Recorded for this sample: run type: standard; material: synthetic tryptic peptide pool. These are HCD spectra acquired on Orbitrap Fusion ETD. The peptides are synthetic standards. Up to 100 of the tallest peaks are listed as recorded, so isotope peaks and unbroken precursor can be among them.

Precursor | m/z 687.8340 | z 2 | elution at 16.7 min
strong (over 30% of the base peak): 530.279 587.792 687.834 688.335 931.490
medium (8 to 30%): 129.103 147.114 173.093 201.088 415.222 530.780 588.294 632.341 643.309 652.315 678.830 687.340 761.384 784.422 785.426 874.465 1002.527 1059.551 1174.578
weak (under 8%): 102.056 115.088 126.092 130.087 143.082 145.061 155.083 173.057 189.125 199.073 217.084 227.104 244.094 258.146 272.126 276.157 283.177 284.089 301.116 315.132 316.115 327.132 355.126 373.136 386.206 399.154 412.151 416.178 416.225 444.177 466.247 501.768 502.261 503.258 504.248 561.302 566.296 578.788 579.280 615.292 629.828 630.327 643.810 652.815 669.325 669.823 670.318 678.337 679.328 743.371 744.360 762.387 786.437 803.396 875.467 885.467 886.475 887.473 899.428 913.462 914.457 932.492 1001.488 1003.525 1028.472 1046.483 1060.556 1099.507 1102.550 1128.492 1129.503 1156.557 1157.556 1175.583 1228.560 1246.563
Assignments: 147.114 (y1), 276.157 (y2), 561.302 (y4), 632.341 (y5), 761.384 (y6), 874.465 (y7), 931.490 (y8), 466.247 (y8++), 1002.527 (y9), 501.768 (y9++), 1059.551 (y10), 530.279 (y10++), 1174.578 (y11), 587.792 (y11++), 652.315 (y12++), 201.088 (b2), 316.115 (b3), 373.136 (b4), 444.177 (b5), 1099.507 (b11), 1228.560 (b12), 129.103 (y1-H2O), 130.087 (y1-NH3), 258.146 (y2-H2O), 743.371 (y6-H2O), 744.360 (y6-NH3), 1156.557 (y11-H2O), 1157.556 (y11-NH3), 578.788 (y11-H2O++), 579.280 (y11-NH3++), 643.309 (y12-H2O++), 355.126 (b4-H2O), 173.093 (a2), 416.178 (a5), 678.830 (precursor-H2O++), 687.834 (precursor++), 145.061 (int(DG-CO)), 173.057 (int(DG)), 244.094 (int(DGA)), 301.116 (int(DGAG)), 102.056 (Imm-E), 530.780 (y10++ 13C), 588.294 (y11++ 13C), 643.810 (y12-H2O++ 13C), 652.815 (y12++ 13C), 679.328 (precursor-H2O++ 13C), 688.335 (precursor++ 13C), 762.387 (y6 13C), 875.467 (y7 13C), 932.492 (y8 13C), 1003.525 (y9 13C), 1060.556 (y10 13C), 1175.583 (y11 13C)
Ranking:
1. AEDGAGLEAREEK, probability 99%
Mods: none
Molecular formula: C55H91N17O24
Intensity explained: 76%
Neutral mass: 1373.653 Da
Order not shown by the fragments: R10-E11